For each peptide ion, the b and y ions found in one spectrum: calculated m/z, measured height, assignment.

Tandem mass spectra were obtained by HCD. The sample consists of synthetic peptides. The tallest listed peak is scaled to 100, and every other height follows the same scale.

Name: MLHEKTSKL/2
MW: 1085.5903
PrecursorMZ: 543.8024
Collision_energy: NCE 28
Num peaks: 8
245.132 14 b2+
260.197 10 y2+
382.191 20 b3+
421.740 100 y7++
478.255 81 b8++
576.372 16 y5+
705.414 23 y6+
842.473 34 y7+

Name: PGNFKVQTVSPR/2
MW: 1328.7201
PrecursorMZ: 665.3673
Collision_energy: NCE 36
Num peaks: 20
155.081 20 b2+
175.119 15 y1+
269.124 65 b3+
272.172 14 y2+
359.204 18 y3+
416.193 18 b4+
457.775 6 y8++
458.272 13 y4+
544.288 11 b5+
559.320 27 y5+
588.330 3 y10++
616.841 12 y11++
643.356 7 b6+
687.378 71 y6+
771.415 2 b7+
786.447 100 y7+
914.542 59 y8+
1061.610 21 y9+
1175.653 5 y10+
1232.675 9 y11+

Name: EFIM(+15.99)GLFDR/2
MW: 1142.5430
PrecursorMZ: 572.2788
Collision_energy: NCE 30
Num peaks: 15
175.119 13 y1+
277.118 30 b2+
290.146 9 y2+
377.681 12 y6++
390.202 6 b3+
434.223 27 y7++
437.214 31 y3+
507.758 3 y8++
537.238 2 b4+
550.298 10 y4+
594.259 1 b5+
607.320 100 y5+
754.355 66 y6+
867.439 24 y7+
1014.508 3 y8+

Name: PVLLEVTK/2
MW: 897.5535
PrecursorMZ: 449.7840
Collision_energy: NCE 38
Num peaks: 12
147.113 44 y1+
197.128 100 b2+
248.160 94 y2+
310.213 43 b3+
347.229 58 y3+
423.297 11 b4+
476.271 43 y4+
552.339 16 b5+
589.356 40 y5+
651.408 2 b6+
702.440 84 y6+
801.508 34 y7+

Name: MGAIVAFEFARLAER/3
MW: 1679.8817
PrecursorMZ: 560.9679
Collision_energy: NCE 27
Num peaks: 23
175.119 3 y1+
189.069 16 b2+
260.106 33 b3+
304.162 1 y2+
322.696 1 y5++
358.214 1 y6++
373.190 9 b4+
375.199 1 y3+
431.748 2 y7++
472.259 2 b5+
488.283 1 y4+
496.270 2 y8++
543.296 1 b6+
569.804 15 y9++
597.310 1 b11++
605.322 54 y10++
644.384 1 y5+
654.857 100 y11++
711.399 31 y12++
715.421 1 y6+
746.917 21 y13++
775.428 63 y14++
819.407 1 b8+

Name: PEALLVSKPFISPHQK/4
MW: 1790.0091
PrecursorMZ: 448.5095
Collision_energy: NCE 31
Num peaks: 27
147.113 72 y1+
227.103 50 b2+
255.145 32 y4++
275.171 23 y2+
298.140 79 b3+
298.661 13 y5++
318.512 21 y8+++
411.224 94 b4+
412.230 74 y3+
423.243 6 y11+++
428.737 6 y7++
468.282 10 b9++
477.264 94 y8++
506.289 6 b14+++
509.283 100 y4+
524.308 80 b5+
541.311 19 y9++
541.816 17 b10++
584.827 29 y10++
596.315 58 y5+
623.376 29 b6+
634.362 38 y11++
690.904 26 y12++
709.399 33 y6+
710.408 18 b7+
856.468 22 y7+
953.520 57 y8+

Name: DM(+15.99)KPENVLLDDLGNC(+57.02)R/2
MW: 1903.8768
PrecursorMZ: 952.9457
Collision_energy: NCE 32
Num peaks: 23
175.119 12 y1+
263.070 32 b2+
335.150 3 y2+
391.165 5 b3+
449.193 3 y3+
506.214 7 y4+
617.260 3 b5+
619.298 47 y5+
731.303 3 b6+
734.325 38 y6+
757.867 12 y13++
821.914 20 y14++
830.371 3 b7+
849.352 22 y7+
895.432 14 y15++
943.455 2 b8+
962.436 34 y8+
1075.520 44 y9+
1174.589 17 y10+
1286.593 3 b11+
1288.631 15 y11+
1417.674 7 y12+
1514.727 100 y13+